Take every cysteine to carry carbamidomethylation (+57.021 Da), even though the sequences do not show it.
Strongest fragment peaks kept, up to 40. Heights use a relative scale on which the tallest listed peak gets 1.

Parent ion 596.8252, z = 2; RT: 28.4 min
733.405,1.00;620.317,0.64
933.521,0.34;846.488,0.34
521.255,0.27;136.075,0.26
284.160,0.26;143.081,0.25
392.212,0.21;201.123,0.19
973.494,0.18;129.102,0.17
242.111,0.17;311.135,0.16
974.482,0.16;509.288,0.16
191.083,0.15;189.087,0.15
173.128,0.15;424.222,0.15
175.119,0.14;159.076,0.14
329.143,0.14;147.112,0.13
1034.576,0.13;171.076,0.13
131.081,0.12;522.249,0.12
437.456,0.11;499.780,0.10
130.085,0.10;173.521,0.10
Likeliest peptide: ASTSLLVESASK
Probability: 0.99
Lower-ranked matches: -
Mods: none; Molecular formula: C50H89N13O20; Monoisotopic mass: 1191.6347 Da; Precursor error: +1.0 ppm; Cleavages seen: 8 of 11; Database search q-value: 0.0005; Source protein: Uncharacterized protein Y92H12BR.3 (Y92H12BR.3, Q9BPN8); Residues: 60-71; Neutral mass: 1191.636 Da; Order not shown by the fragments: A1-S2, S9-S11
Interpreted peaks: {"733.405": "y(7)", "620.317": "y(6)", "933.521": "y(9)", "846.488": "y(8)", "521.255": "y(5)", "392.212": "y(4)", "201.123": "SL internal", "129.102": "y(1)-H2O", "242.111": "b(3)-H2O", "189.087": "ST internal", "173.128": "SL-CO internal", "159.076": "b(2)", "329.143": "b(4)-H2O", "147.112": "y(1)", "1034.576": "y(10)", "171.076": "ST-H2O internal", "131.081": "a(2)", "130.085": "y(1)-NH3"}

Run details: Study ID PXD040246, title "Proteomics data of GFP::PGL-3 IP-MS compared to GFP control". Organism: Caenorhabditis elegans. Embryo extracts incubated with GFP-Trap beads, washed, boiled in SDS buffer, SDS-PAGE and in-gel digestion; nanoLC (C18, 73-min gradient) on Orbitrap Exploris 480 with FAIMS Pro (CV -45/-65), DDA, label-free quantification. Sample details: material: embryos; treatment: heat stress (26 °C); extract: GFP-Trap immunoprecipitation. Proteins were subjected to digestion with trypsin. Instrument used: Orbitrap Exploris 480. Fragmentation used: HCD.